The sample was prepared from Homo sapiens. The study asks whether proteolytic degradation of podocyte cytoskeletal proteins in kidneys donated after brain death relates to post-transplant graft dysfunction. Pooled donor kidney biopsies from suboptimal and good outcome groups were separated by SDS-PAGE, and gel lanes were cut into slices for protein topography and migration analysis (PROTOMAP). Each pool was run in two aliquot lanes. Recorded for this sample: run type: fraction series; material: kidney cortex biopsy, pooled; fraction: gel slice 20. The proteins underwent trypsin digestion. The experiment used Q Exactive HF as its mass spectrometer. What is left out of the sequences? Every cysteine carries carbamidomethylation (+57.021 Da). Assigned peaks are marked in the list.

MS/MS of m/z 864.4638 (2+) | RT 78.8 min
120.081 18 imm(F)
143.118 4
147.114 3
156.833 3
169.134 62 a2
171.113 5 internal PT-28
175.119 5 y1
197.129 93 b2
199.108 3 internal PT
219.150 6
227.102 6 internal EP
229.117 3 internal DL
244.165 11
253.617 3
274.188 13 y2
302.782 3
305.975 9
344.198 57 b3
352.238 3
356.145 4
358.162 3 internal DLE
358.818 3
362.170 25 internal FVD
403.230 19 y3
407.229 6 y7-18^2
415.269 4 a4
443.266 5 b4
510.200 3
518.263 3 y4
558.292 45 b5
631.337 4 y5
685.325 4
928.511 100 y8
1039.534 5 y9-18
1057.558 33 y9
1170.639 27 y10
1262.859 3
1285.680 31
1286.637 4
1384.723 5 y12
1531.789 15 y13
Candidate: [Delta:H(2)C(2)]-AVFVDLEPTVIDEVR (highly likely)
PTMs: an acetaldehyde adduct on the N-terminus; Error: -0.6 ppm; Share of listed intensity explained: 86%; Bond coverage: 11 of 14; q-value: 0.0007; Stretches of unproven order: A1-V2, P8-V10